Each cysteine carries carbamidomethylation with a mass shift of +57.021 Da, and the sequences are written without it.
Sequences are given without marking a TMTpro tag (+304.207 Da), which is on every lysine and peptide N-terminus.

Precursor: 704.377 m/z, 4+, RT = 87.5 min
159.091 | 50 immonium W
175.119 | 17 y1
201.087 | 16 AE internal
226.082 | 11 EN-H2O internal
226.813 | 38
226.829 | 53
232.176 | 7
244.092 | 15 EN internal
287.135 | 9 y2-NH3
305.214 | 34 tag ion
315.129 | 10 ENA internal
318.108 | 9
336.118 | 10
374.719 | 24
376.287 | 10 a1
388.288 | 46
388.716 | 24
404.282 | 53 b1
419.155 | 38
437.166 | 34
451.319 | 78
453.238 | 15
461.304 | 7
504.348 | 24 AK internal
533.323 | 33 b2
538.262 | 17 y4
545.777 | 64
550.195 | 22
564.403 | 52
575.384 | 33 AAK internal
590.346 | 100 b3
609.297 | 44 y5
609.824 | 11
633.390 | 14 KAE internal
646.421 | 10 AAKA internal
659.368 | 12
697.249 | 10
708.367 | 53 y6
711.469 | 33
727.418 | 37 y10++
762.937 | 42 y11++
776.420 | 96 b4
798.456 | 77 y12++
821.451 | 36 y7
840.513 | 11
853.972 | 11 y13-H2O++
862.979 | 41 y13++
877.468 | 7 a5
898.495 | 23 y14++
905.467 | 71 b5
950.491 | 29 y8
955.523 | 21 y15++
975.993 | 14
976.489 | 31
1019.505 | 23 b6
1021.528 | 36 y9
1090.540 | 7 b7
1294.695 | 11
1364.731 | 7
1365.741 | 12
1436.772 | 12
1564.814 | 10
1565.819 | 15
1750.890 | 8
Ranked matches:
1. VEGWENAEAAKAEIVASFER (99%)
Modified residues: only the fixed ones; Elemental formula: C113[13C]14H198N28[15N]4O39; Share of listed intensity explained: 61%; Bond coverage: 17 of 19; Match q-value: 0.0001; Order taken from the database: S17-E19

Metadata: enzyme=trypsin. Recorded on Orbitrap Fusion Lumos.